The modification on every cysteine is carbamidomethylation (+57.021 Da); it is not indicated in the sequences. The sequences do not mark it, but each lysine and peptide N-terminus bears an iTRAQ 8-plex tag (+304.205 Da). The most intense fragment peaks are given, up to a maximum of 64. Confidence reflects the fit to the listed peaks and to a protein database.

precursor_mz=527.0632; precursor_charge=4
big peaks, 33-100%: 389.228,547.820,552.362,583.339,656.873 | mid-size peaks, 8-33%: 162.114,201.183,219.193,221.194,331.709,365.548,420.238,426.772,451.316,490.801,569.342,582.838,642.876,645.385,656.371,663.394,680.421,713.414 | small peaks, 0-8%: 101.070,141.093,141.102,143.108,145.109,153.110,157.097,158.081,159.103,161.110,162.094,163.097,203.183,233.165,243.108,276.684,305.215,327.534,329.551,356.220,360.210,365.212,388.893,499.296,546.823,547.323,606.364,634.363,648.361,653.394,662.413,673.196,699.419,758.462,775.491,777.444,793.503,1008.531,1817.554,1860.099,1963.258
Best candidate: DKQNAFIQTK
Conf.: very strong
Molecular formula: C73[13C]21H157N24[15N]3O26
Precursor mass error: -8.1 ppm
Intensity explained: 56%
Bonds covered: 9 of 9
Observed mass: 2104.224 Da
Interpreted peaks:
101.07,imm Q
243.11,int QN
276.68,y2^2+
305.22,tag ion
331.71,y3-18^2+
420.24,b1
426.77,b2^2+
451.32,y1
490.80,b3^2+
547.82,b4^2+
552.36,y2
583.34,b5^2+
648.36,b6-17^2+
656.87,b6^2+
662.41,y3-18
663.39,y3-17
680.42,y3
713.41,b7^2+
775.49,y4-18
777.44,b8^2+
793.50,y4

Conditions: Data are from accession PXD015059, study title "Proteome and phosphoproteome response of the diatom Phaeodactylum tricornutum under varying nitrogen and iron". Sample source (organism): Phaeodactylum tricornutum. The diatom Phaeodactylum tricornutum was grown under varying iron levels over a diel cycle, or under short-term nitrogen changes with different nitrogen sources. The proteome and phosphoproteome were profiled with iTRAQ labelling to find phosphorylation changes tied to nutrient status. Sample conditions: material: cells; fraction: fraction 4. Instrument for these spectra: LTQ Orbitrap Velos.